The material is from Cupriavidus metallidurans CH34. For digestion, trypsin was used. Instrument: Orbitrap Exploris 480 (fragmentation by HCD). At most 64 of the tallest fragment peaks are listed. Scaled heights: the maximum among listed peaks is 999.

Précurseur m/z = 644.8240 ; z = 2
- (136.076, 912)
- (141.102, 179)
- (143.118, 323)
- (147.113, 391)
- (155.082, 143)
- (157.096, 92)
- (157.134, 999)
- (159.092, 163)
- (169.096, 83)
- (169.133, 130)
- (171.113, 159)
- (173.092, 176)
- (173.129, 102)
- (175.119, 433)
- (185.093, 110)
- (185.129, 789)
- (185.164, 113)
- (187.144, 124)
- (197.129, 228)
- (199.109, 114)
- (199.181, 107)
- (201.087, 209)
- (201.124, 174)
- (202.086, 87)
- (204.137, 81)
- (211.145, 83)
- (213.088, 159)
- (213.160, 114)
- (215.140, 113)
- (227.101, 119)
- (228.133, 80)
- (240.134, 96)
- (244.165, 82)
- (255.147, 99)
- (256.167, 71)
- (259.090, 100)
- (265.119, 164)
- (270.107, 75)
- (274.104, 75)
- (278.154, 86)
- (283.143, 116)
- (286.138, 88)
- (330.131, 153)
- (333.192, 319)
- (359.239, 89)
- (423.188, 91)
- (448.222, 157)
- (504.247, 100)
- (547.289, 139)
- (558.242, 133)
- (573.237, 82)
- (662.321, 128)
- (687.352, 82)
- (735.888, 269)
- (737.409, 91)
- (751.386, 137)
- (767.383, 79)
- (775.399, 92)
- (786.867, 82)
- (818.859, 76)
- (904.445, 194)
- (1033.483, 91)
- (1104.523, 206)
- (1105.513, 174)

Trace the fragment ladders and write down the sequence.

The precursor's neutral mass is 1287.633 Da, given m/z 644.8240 and charge 2+.

y series | from C-terminus | start H2O + H+ (19.018):
y1 147.113: +128.095 = K
y2 333.192: +186.079 = W
y3 448.222: +115.030 = D
y4 547.289: +99.067 = V
y5 662.321: +115.032 = D
y6 775.399: +113.078 = L/I
y7 904.445: +129.046 = E
y8 1033.483: +129.038 = E
y9 1104.523: +71.040 = A
Last y ion to whole peptide (MH+): 184.12 = a gap that fits A + L/I (order open)

The b ladder begins at 1.007 (a proton) and is read from the N-terminus:
b2 185.129: +184.122 = a gap that fits A + L/I (order open)
b3 256.167: +71.038 = A

These singly charged ions give only part of the sequence: [gap 184.122]AEELDVDWK. L stands for leucine or isoleucine, which have the same mass.

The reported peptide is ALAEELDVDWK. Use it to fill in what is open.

AL accounts for the 184.122 gap (calc. 184.121).
Total: 1287.635 Da calculated, 1287.633 Da from the precursor.

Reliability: very strong
Labelled peaks:
- y1, 147.11
- a2, 157.13
- W immonium, 159.09
- b2, 185.13
- b3, 256.17
- int(AEE), 330.13
- y2, 333.19
- y3, 448.22
- y4, 547.29
- y5, 662.32
- y6, 775.40
- y7, 904.45
- y8, 1033.48
- y9, 1104.52